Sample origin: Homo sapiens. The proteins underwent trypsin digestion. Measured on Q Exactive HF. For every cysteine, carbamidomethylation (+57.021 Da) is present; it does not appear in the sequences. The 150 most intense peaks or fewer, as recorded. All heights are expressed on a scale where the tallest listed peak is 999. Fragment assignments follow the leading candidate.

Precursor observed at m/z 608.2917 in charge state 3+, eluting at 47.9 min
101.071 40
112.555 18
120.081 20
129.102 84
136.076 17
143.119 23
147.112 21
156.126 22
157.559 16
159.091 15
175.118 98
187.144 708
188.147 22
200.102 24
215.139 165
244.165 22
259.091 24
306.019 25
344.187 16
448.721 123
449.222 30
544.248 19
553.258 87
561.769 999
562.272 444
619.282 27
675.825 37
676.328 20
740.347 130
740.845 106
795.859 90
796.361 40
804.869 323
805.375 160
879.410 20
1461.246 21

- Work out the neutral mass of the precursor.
  A neutral mass of 1821.853 Da follows from (m/z − 1.00728) × 3.

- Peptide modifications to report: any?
  No, none.

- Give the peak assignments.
  561.769,y(8)++
187.144,a(2)+
562.272,y(8)++ iso1
804.869,y(12)++
215.139,b(2)+
805.375,y(12)++ iso1
740.347,y(11)++
448.721,y(6)++
740.845,y(11)++ iso1
175.118,y(1)+
795.859,y(12)-H2O++
553.258,y(8)-NH3++
796.361,y(12)-H2O++ iso1
675.825,y(10)++
449.222,y(6)++ iso1
619.282,y(9)++
259.091,int. EE
188.147,a(2)+ iso1
676.328,y(10)++ iso1
879.410,y(6)-NH3+
136.076,imm Y
159.091,imm W

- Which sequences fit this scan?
  1. TLEELDPESREYWR - confident

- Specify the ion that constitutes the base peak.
  That's y(8)++ at m/z 561.769, in other words the last 8 residues (PESREYWR), charge 2+.